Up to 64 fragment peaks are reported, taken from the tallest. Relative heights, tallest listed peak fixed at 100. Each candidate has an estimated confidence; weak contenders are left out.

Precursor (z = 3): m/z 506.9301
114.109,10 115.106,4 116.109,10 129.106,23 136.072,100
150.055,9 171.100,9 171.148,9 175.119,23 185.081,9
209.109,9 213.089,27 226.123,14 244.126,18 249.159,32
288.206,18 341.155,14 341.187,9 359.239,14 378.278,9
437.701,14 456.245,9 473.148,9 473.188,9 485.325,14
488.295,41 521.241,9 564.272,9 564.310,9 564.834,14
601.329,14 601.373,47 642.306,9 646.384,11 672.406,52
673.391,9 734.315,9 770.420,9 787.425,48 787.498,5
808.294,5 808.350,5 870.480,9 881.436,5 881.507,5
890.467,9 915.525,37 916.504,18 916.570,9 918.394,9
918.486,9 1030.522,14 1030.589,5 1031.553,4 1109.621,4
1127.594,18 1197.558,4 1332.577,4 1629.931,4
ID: LYDPDKDALEALR
Reliability: secure
Chemical formula: C67H107N17O23
Backbone bonds with an ion: 10 of 12
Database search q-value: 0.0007
Protein: glucan endo-1,3-beta-D-glucosidase (COLO4_21320, A0A1R3IU39)
Location: 41-53
Order taken from the database: L1-D3
Ion assignments:
114.109,10(none) 115.106,4(none) 116.109,10(none) 129.106,23(none) 136.072,100(none)
150.055,9(none) 171.100,9(none) 171.148,9(none) 175.119,23(y1) 185.081,9(none)
209.109,9(none) 213.089,27(DP internal) 226.123,14(none) 244.126,18(DK internal) 249.159,32(a2)
288.206,18(y2) 341.155,14(none) 341.187,9(PDK internal) 359.239,14(y3) 378.278,9(none)
437.701,14(none) 456.245,9(none) 473.148,9(none) 473.188,9(none) 485.325,14(none)
488.295,41(y4) 521.241,9(none) 564.272,9(none) 564.310,9(y10++) 564.834,14(none)
601.329,14(none) 601.373,47(y5) 642.306,9(none) 646.384,11(none) 672.406,52(y6)
673.391,9(none) 734.315,9(none) 770.420,9(y7-NH3) 787.425,48(y7) 787.498,5(none)
808.294,5(none) 808.350,5(none) 870.480,9(none) 881.436,5(none) 881.507,5(none)
890.467,9(none) 915.525,37(y8) 916.504,18(none) 916.570,9(none) 918.394,9(b8)
918.486,9(none) 1030.522,14(y9) 1030.589,5(none) 1031.553,4(none) 1109.621,4(y10-H2O)
1127.594,18(y10) 1197.558,4(none) 1332.577,4(none) 1629.931,4(none)

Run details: The origin of the sample is Corchorus olitorius. The study asks how the extracellular matrix (cell wall) proteome of jute seedlings changes over time after infection with the stem rot fungus Macrophomina phaseolina. An uninfected control and samples taken at 24, 48 and 96 hours post infection were labelled with iTRAQ 4-plex, pooled, split by SCX into eight fractions and analysed by LC-MS/MS, with four biological replicates described. Digestion protease: trypsin. Measurements were performed with TripleTOF 6600 as the instrument.